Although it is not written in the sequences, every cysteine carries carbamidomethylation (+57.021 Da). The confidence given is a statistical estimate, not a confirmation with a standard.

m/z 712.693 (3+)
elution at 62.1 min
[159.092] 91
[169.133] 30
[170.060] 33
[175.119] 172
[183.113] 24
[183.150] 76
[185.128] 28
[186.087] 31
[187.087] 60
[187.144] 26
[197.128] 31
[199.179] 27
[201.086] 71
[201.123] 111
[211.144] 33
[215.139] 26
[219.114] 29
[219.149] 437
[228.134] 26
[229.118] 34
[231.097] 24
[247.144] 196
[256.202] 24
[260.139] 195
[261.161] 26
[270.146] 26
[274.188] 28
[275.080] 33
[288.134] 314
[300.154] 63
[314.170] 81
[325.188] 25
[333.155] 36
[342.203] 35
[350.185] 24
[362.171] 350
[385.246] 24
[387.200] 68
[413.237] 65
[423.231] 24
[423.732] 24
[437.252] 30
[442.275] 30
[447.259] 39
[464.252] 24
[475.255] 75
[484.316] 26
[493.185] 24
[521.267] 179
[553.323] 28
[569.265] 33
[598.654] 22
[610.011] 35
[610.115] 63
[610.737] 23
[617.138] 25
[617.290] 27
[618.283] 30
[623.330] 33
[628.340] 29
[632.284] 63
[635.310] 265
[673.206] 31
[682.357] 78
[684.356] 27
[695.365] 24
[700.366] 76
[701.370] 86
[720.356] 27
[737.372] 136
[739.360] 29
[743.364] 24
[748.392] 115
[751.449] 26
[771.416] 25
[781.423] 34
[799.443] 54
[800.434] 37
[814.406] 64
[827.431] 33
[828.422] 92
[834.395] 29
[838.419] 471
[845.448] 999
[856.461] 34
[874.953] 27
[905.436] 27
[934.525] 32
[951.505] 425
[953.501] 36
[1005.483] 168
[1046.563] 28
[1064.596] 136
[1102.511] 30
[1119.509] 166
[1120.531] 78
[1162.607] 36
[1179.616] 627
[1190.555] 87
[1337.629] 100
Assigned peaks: 175.119 is y1 +R; 464.252 is y4 +TST; 521.267 is y5 +G; 635.310 is y6 +N; 748.392 is y7 +L; 845.448 is y8 +P; 423.231 is y8++; 1005.483 is y9 +C; 1119.509 is y10 +N; 1190.555 is y11 +A; 1337.629 is y12 +F; 288.134 is b2 +TW; 387.200 is b3 +V; 700.366 is b6 +AEL; 799.443 is b7 +V; 617.290 is y6-H2O; 618.283 is y6-NH3; 827.431 is y8-H2O; 828.422 is y8-NH3; 1102.511 is y10-NH3; 569.265 is b5-H2O; 682.357 is b6-H2O; 781.423 is b7-H2O; 260.139 is a2; 300.154 is internal VAE; 314.170 is internal AEL; 325.188 is internal PLN; 333.155 is internal FAN; 342.203 is internal ELV; 413.237 is internal VAEL; 493.185 is internal FANC; 159.092 is imm(W); 423.732 is y8++ M+1
Putative peptide: TWVAELVFANCPLNGTSTR
Reliability: confident
Elemental formula: C94H146N26O29S
Intensity explained: 44%
Cleavages seen: 13 of 18
Protein: Mediator of RNA polymerase II transcription subunit 14 (MED14, O60244)
Precursor neutral mass: 2135.057 Da

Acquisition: The sample was sourced from Homo sapiens. The sample: strain: HEK293T; material: cells; treatment: paclitaxel (mitotic arrest); time: mitosis; medium: DMEM with 10% fetal bovine serum; extract: anti-FLAG immunoprecipitation, in-gel digest. Digest: trypsin. The instrument in this experiment was Q Exactive HF; ions were fragmented by HCD.